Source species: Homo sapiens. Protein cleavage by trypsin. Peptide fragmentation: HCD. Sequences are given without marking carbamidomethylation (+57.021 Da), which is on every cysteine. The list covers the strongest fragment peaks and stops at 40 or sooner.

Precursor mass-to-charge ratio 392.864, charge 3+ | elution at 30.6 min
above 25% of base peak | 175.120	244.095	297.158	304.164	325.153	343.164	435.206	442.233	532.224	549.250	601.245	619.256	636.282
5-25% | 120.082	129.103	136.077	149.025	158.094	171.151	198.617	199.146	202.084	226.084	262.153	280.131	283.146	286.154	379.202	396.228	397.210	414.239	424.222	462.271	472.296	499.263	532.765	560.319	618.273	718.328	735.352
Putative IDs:
* ENVVVSNMER, probability 99%
PTMs: none | Elemental formula: C47H81N15O18S | Monoisotopic mass: 1175.5605 Da | Organism: Homo sapiens | Observed mass: 1175.570 Da
Ions assigned: 158.094 y1-NH3, 171.151 internal VV-CO, 175.120 y1, 199.146 internal VV, 202.084 internal SN, 226.084 b2-H2O, 244.095 b2, 286.154 y2-H2O, 304.164 y2, 325.153 b3-H2O, 343.164 b3, 414.239 a4, 424.222 b4-H2O, 435.206 y3, 442.233 b4, 532.224 y4-NH3, 549.250 y4, 618.273 y5-H2O, 619.256 y5-NH3, 636.282 y5, 718.328 y6-NH3, 735.352 y6